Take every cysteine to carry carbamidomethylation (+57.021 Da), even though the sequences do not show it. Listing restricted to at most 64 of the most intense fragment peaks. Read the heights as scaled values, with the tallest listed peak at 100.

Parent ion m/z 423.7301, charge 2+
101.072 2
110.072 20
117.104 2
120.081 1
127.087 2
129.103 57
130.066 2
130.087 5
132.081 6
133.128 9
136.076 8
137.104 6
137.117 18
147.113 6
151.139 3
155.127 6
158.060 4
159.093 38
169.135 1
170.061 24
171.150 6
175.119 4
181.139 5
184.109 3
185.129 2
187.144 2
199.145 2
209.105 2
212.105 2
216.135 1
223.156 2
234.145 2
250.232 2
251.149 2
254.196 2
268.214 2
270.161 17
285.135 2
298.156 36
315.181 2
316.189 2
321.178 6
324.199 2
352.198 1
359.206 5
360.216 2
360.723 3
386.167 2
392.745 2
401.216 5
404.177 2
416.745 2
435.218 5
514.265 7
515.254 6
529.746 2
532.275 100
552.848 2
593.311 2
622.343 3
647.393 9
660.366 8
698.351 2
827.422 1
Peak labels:
147.113	y1+ +K
234.145	y2+ +S
321.178	y3+ +S
435.218	y4+ +N
532.275	y5+ +P
660.366	y6+ +K
315.181	b2+ +WK
129.103	y1-H2O+
130.087	y1-NH3+
216.135	y2-H2O+
209.105	y4-H2O++
514.265	y5-H2O+
515.254	y5-NH3+
298.156	b2-NH3+
386.167	PNSS internal
159.093	immonium W
Ranked matches:
1. WKPNSSK (confidence 99%)
Theoretical neutral mass: 845.4396 Da; Cleavages seen: 6 of 6; Source protein: Cell division cycle-associated protein 3 (CDCA3, Q99618); Protein's organism: Homo sapiens

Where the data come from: Source organism: Homo sapiens. The sample: extract: whole proteome; method: triplex SILAC (light/medium/heavy), basic reversed-phase fractionation, Q Exactive; silac mix: light DMSO, medium lenalidomide 1 uM, heavy lenalidomide 10 uM; fraction: 15. Protease used: trypsin. Dissociation method: HCD.